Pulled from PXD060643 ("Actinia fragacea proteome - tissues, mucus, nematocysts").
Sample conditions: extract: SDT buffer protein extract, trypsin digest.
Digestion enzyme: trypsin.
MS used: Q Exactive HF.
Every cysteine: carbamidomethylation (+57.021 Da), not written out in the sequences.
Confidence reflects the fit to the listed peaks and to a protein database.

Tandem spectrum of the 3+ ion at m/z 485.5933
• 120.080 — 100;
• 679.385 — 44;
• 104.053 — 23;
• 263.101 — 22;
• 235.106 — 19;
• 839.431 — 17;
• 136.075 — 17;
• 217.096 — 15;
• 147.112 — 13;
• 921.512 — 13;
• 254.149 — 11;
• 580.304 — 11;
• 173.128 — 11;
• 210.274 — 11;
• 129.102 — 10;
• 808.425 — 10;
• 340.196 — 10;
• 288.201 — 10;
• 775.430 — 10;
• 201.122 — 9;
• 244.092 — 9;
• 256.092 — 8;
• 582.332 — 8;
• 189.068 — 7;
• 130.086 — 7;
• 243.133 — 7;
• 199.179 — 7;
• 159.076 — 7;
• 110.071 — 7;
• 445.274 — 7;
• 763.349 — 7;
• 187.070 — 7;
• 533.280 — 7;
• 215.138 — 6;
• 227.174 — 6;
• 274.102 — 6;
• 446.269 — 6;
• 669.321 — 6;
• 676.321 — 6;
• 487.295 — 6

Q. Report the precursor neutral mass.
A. The expression (m/z − 1.00728) × 3 evaluates to 1453.758 Da.

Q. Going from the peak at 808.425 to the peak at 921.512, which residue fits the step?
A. A difference of 113.087 is observed; it matches leucine or isoleucine (L/I), residue mass 113.084.

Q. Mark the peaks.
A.
mz,ion
147.112,y1 +K
445.274,y4 +ANL
582.332,y5 +H
679.385,y6 +P
340.196,y6^2+
808.425,y7 +E
921.512,y8 +L
263.101,b2 +FD
129.102,y1-H2O
130.086,y1-NH3
235.106,a2
159.076,internal AS
173.128,internal SL-CO
187.070,internal DA
199.179,internal LL-CO
201.122,internal SL
215.138,internal LE-CO
227.174,internal LL
243.133,internal LE
256.092,internal DAS-H2O
274.102,internal DAS
533.280,internal PHANL
110.071,Imm-H
120.080,Imm-F

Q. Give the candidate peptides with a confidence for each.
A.
- FDASLLEPHANLK 0.99

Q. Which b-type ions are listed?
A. b2.

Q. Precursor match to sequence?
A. Expected m/z 485.5928; deviation +1.1 ppm.

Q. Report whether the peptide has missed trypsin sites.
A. It has none.